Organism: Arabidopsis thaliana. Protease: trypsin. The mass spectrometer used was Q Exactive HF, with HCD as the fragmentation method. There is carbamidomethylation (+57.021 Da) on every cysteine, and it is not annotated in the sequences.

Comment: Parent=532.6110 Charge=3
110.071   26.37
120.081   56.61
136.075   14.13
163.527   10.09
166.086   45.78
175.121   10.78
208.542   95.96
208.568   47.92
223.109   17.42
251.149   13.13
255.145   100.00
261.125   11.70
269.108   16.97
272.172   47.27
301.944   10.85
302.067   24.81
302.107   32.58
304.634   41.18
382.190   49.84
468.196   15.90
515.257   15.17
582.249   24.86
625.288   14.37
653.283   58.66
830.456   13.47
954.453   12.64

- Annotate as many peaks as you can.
  y1 = 166.086, y2 = 223.109, y7 = 830.456, b2 = 269.108, b4 = 468.196, b5 = 582.249, b6 = 653.283, a6 = 625.288, internal MLH = 382.190, Imm-H = 110.071, Imm-F = 120.081

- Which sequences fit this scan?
  MHAQNAIMLHLLGF, 99%

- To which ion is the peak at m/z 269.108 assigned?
  What appears at m/z 269.108 is b2, namely the first 2 residues (MH), charge 1+.

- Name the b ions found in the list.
  b2, b4, b5 and b6.

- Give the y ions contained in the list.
  y1, y2 and y7.